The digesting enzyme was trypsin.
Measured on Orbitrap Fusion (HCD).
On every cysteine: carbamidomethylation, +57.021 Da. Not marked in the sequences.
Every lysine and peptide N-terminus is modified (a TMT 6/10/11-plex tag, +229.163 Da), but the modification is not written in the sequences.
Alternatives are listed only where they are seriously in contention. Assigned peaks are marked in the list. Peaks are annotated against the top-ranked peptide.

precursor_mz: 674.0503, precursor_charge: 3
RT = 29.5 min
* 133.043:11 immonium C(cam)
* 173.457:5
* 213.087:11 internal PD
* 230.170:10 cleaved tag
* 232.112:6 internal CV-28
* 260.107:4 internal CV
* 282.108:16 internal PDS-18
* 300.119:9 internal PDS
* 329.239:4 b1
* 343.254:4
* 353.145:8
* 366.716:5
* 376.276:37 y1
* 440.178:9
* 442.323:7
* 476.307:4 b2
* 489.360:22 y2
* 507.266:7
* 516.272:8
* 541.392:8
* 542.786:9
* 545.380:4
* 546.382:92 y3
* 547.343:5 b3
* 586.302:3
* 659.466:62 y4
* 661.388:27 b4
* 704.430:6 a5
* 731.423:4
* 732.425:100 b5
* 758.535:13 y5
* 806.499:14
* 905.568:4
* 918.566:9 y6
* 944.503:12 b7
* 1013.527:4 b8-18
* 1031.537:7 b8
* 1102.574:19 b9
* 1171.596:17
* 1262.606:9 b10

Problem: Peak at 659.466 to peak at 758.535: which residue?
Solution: The observed gap, 99.069, agrees with the residue mass of valine (V), 99.068.

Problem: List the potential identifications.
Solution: VFANAPDSACVIGLK
Est. probability: 99%

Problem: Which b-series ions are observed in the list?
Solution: b1, b2, b3, b4, b5, b7, b8, b9 and b10.

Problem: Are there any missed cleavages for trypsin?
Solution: The peptide contains none.